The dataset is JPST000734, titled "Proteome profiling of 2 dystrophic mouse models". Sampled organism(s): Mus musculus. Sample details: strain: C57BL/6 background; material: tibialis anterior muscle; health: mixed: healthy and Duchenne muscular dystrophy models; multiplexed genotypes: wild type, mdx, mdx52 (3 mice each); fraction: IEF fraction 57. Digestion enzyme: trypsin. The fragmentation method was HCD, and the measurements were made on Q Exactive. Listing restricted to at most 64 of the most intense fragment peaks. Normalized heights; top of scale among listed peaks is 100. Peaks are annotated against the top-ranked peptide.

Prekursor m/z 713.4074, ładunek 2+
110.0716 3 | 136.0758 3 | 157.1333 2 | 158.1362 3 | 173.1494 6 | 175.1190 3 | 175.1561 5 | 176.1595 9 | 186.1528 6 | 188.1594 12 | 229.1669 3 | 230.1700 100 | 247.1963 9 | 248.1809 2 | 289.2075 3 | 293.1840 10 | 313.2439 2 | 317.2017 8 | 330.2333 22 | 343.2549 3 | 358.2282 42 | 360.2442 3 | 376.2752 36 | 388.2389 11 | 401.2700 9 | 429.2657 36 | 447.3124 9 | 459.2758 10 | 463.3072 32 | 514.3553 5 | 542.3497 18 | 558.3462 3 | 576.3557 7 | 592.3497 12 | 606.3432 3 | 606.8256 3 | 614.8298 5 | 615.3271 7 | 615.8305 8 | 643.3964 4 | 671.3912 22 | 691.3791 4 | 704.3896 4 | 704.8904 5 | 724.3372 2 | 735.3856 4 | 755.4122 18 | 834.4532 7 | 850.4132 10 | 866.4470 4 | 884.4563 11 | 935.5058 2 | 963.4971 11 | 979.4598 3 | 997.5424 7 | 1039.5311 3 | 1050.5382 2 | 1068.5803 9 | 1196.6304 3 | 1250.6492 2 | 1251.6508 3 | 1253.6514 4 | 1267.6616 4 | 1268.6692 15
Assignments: 376.2752 (y1+); 463.3072 (y2+); 592.3497 (y3+); 755.4122 (y4+); 884.4563 (y5+); 997.5424 (y6+); 1068.5803 (y7+); 358.2282 (b1+); 429.2657 (b2+); 542.3497 (b3+); 671.3912 (b4+); 834.4532 (b5+); 963.4971 (b6+); 1050.5382 (b7+); 866.4470 (y5-H2O+); 330.2333 (a1+); 401.2700 (a2+); 514.3553 (a3+); 643.3964 (a4+); 935.5058 (a6+); 704.8904 (precursor-NH3++); 136.0758 (imm(Y)); 230.1700 (intact tag)
Peptide matches:
#1 [+229.1629]-QALEYESK[+229.1629]	fairly high, 90%
Modifications: a TMT 6/10/11-plex tag on the N-terminus and a TMT 6/10/11-plex tag on K8 | Formula: C58[13C]8H106N12[15N]2O20 | Precursor mass error: +6.0 ppm | From protein: A-kinase anchor protein 9 (Akap9, Q70FJ1) | Residues: 864-871 | Protein's organism: Mus musculus | Residues the ladder does not order: none